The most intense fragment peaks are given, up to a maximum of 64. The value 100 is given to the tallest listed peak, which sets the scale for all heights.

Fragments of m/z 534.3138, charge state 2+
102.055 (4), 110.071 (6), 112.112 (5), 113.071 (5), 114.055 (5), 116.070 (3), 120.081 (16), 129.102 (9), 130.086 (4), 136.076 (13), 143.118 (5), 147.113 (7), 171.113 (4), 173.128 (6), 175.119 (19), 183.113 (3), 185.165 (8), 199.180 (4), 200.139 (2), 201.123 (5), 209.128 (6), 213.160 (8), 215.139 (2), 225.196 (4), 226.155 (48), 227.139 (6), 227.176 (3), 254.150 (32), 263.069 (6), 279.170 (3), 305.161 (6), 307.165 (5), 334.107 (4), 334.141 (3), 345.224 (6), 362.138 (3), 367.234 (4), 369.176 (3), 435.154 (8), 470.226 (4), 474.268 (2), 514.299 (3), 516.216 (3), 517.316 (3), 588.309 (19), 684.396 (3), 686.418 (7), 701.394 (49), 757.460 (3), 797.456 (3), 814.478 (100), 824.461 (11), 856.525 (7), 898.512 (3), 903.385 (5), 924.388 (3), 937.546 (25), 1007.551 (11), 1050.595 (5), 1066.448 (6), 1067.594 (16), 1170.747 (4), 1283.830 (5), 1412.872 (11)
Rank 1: (+26)-NILLNEGIR
Certainty: probable, 85%
Calculated monoisotopic mass: 1066.6135 Da
Error: -0.4 ppm
Share of listed intensity explained: 51%
From protein: Photosystem II D2 protein (psbD, Q3C1I4)
Residues: 319-327
Observed mass: 1066.613 Da
Order not fixed by the main ion series: N1-I2, G7-I8
Matched peaks: 175.12 [y1], 345.22 [y3], 474.27 [y4], 588.31 [y5], 701.39 [y6], 814.48 [y7], 254.15 [b2], 367.23 [b3], 797.46 [y7-17], 113.07 [a1], 226.16 [a2], 143.12 [int. GI-28], 171.11 [int. GI], 199.18 [int. IL-28], 227.18 [int. IL], 102.06 [E immonium]

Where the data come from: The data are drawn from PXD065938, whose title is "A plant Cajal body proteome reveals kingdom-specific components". The sample is from Nicotiana benthamiana. Sample details: material: leaf nuclear fractions and isolated Cajal bodies; extract: fluorescence-activated sorted nuclei and particles, crosslink reversed; method: label-free, Orbitrap Exploris 480, top20 HCD; pooled peak list. Proteolysis was carried out with trypsin. Fragment peaks have been charge-reduced to 1+ wherever their charge could be determined.